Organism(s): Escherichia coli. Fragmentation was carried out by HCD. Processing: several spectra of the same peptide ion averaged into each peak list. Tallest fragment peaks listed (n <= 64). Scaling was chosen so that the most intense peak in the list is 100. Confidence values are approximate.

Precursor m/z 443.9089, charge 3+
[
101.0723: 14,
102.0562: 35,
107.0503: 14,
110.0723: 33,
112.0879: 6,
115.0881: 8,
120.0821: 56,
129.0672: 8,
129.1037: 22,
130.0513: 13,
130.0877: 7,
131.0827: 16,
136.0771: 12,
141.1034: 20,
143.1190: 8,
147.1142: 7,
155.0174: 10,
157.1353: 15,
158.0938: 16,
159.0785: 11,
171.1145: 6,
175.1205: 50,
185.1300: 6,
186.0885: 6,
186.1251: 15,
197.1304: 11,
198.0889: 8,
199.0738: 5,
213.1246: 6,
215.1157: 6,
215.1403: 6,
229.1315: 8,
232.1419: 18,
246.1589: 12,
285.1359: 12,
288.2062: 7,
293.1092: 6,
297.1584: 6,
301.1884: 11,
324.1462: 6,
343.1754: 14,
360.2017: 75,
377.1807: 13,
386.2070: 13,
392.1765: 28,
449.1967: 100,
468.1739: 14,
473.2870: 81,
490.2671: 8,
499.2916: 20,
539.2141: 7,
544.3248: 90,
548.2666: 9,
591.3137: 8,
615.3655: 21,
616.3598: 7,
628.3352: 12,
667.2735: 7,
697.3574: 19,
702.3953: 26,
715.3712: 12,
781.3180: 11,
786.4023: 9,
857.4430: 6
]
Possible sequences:
  (+57.02)-KAELESAALNAR: 60%
  K(+57.02)AELESAALNAR: 20%
  KAE(+57.02)LESAALNAR: 15%
Protein match: Phenylalanine--tRNA ligase alpha subunit (pheS, P08312)
Protein positions: 75-86
Labelled peaks, assuming the first: 102.0562 = imm(E); 112.0879 = imm(R-NH3); 120.0821 = b2-H2O++; 131.0827 = internal SA-CO; 157.1353 = internal AL-CO; 158.0938 = y1-NH3+; 159.0785 = internal SA; 175.1205 = y1+; 185.1300 = internal AL; 186.0885 = internal NA; 186.1251 = b1+; 229.1315 = y2-NH3+; 246.1589 = y2+; 343.1754 = y3-NH3+; 360.2017 = y3+; 386.2070 = b3+; 473.2870 = y4+; 499.2916 = b4+; 544.3248 = y5+; 615.3655 = y6+; 616.3598 = y6+ M+1; 628.3352 = b5+; 697.3574 = b6-H2O+; 702.3953 = y7+; 715.3712 = b6+; 786.4023 = b7+; 857.4430 = b8+